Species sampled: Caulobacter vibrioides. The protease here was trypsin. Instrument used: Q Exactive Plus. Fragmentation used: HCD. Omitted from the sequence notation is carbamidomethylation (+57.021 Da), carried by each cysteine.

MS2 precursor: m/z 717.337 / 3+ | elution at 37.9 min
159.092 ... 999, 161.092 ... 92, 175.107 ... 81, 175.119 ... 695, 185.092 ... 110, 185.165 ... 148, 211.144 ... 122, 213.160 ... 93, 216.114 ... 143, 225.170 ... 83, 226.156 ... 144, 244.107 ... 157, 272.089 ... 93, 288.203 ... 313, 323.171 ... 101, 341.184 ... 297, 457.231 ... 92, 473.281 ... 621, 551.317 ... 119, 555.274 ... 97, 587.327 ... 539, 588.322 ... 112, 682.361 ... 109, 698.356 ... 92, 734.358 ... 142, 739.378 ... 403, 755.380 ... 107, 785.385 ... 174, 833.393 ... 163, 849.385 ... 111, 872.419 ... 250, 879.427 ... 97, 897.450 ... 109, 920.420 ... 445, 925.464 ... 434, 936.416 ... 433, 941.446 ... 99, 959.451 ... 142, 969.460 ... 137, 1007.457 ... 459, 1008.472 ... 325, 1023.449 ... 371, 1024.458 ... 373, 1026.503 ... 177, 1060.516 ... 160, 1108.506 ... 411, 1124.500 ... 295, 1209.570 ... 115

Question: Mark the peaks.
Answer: 175.119 y1 +R, 288.203 y2 +I, 473.281 y4 +GQ, 587.327 y5 +N, 734.358 y6 +M[Oxidation], 849.385 y7 +D, 936.416 y8 +S, 1023.449 y9 +S, 1124.500 y10 +T, 226.156 b2 +KP, 341.184 b3 +D, 551.317 b5 +PL, 682.361 b6 +M, 739.378 b7 +G, 925.464 b8 +W, 1026.503 b9 +T, 785.385 y7-64, 872.419 y8-64, 959.451 y9-64, 323.171 b3-18, 555.274 b10-18^2+, 211.144 internal PL, 216.114 internal GW-28, 244.107 internal GW, 159.092 imm(W), 1024.458 y9 M+1

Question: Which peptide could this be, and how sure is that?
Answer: KPDPLMGWTTSSDM[Oxidation]NGQIR
Probability correct: 99%
Next best: none found